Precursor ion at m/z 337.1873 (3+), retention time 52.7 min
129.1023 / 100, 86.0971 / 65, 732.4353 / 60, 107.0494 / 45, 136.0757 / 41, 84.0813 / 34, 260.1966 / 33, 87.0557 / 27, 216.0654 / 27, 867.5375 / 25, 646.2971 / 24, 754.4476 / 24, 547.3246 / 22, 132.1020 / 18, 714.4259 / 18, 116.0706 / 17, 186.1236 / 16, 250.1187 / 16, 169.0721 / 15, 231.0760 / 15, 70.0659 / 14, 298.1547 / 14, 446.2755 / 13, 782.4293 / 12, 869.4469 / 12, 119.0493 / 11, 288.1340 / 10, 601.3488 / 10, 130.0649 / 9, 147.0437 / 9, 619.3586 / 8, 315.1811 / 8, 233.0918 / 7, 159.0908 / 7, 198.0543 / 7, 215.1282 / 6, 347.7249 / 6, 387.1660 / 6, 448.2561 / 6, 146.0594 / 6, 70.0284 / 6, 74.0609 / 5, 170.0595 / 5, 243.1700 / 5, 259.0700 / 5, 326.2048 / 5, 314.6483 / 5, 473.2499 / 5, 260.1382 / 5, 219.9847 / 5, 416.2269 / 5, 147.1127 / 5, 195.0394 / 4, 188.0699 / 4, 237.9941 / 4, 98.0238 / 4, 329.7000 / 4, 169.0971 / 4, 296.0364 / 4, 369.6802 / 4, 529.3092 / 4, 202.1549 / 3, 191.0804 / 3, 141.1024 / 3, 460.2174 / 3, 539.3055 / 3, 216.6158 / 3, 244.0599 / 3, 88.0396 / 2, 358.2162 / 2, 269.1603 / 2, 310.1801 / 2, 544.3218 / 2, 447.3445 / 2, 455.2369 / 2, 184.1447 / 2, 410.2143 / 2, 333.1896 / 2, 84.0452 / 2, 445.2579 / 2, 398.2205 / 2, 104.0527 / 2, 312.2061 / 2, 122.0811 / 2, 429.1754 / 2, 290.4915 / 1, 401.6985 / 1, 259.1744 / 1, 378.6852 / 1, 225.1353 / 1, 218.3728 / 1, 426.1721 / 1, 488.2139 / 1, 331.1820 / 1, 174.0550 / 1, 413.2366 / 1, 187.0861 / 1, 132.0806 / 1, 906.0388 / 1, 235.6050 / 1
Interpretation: NYGKTWKI (0.99)
Modifications: none
Formula: C48H72N12O12
Monoisotopic mass: 1008.5393 Da
Precursor mass error: +0.8 ppm
Intensity explained: 40%
Bond coverage: 6 of 7
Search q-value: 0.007
Taxon: Homo sapiens
Peak assignments: 74.0609: imm T | 84.0813: imm K-NH3 | 86.0971: imm L/I | 87.0557: a1 | 132.1020: y1 | 136.0757: imm Y | 159.0908: imm W | 215.1282: y3-NH3(2+) | 243.1700: y2-NH3 | 250.1187: a2 | 260.1966: y2 | 329.7000: y5-NH3(2+) | 331.1820: precursor-H2O(3+) | 398.2205: internal KTW-H2O | 416.2269: internal KTW | 446.2755: y3 | 448.2561: y7(2+) | 473.2499: internal GKTW | 529.3092: y4-H2O | 544.3218: internal KTWK | 547.3246: y4 | 714.4259: y6-H2O | 732.4353: y6

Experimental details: organism=Homo sapiens. The sample: extract: MHC class I immunoprecipitated peptides. Digestion protocol: none (no protease). Tandem mass spectra were obtained on orbitrap.